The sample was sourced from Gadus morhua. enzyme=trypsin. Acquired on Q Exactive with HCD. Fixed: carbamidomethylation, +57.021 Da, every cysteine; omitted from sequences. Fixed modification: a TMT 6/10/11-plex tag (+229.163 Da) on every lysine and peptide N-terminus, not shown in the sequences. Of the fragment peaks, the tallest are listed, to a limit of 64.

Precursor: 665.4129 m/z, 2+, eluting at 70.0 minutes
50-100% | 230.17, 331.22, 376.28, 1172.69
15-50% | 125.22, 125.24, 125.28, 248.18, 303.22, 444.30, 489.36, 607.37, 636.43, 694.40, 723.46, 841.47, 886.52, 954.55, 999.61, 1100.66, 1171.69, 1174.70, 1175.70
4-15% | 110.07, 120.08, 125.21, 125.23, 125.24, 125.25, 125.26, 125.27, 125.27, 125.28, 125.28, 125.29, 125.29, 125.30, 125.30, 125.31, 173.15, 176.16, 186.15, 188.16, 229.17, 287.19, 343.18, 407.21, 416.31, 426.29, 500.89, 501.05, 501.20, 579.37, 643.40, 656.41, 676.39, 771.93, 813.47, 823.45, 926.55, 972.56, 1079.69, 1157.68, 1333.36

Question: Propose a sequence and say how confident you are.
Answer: TLYSFIK, probability 99%

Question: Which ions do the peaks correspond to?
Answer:
| m/z | ion |
|---|---|
| 376.28 | y1 +K |
| 489.36 | y2 +I |
| 636.43 | y3 +F |
| 723.46 | y4 +S |
| 886.52 | y5 +Y |
| 999.61 | y6 +L |
| 331.22 | b1 +T |
| 444.30 | b2 +L |
| 607.37 | b3 +Y |
| 694.40 | b4 +S |
| 841.47 | b5 +F |
| 954.55 | b6 +I |
| 426.29 | b2-H2O |
| 676.39 | b4-H2O |
| 823.45 | b5-H2O |
| 303.22 | a1 |
| 416.31 | a2 |
| 579.37 | a3 |
| 813.47 | a5 |
| 926.55 | a6 |
| 656.41 | precursor-H2O^2+ |
| 120.08 | immonium F |
| 230.17 | tag ion |

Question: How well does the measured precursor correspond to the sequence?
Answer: Theoretical m/z = 665.4128, thus error = +0.2 ppm.

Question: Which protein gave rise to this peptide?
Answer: Annexin (ANXA4, A0A8C5C228), residues 366 to 372.

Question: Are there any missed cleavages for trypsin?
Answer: Zero.